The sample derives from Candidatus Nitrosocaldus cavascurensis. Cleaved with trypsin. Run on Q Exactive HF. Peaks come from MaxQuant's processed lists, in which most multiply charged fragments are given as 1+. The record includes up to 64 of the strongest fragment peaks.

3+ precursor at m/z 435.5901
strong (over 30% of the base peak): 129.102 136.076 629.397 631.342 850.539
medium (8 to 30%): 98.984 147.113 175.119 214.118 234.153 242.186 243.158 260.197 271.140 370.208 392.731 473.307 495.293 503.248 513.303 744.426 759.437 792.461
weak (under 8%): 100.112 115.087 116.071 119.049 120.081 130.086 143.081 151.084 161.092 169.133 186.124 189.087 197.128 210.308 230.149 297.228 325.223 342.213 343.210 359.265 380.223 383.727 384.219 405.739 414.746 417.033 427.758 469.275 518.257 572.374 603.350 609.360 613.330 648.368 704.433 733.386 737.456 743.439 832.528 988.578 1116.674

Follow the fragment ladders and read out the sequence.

In neutral form, the 3+ precursor at m/z 435.5901 has a mass of 1303.748 Da.

Here is the y series, read from the C-terminus and starting from water plus a proton (19.018):
y1 147.113: +128.095 = K
y2 260.197: +113.084 = L/I
y3 359.265: +99.068 = V
y4 473.307: +114.042 = N
y5 572.374: +99.067 = V
y6 629.397: +57.023 = G
y7 792.461: +163.064 = Y
y9 988.578: +196.117 = a gap, perhaps P + V
y10 1116.674: +128.096 = K
The whole peptide (MH+) lies 188.08 above the last y ion, matching a gap, perhaps G + M, or S + T

We read the b series from the N-terminus, starting from a proton (1.007):
b2 189.087: +188.080 = a gap, perhaps G + M, or S + T
b ion 513.303: +324.216 = residues not identified by this step
b ion 733.386: +220.083 = a gap, perhaps G + Y

These singly charged ions give only part of the sequence: [gap 188.080]K[gap 196.117]YGVNVLK. Each L may be isoleucine.

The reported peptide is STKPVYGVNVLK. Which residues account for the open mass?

188.080: ST, 188.080 by calculation
196.117: PV, 196.121 by calculation
Total: 1303.750 Da calculated, 1303.748 Da from the precursor.

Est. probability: 99%
Fragment matches: 147.113: y1; 260.197: y2; 359.265: y3; 473.307: y4; 572.374: y5; 629.397: y6; 792.461: y7; 988.578: y9; 1116.674: y10; 609.360: y11^2; 189.087: b2; 513.303: b5; 733.386: b7; 129.102: y1-H2O; 130.086: y1-NH3; 242.186: y2-H2O; 495.293: b5-H2O; 161.092: a2; 271.140: GVN internal; 325.223: KPV internal; 370.208: GVNV internal; 136.076: imm Y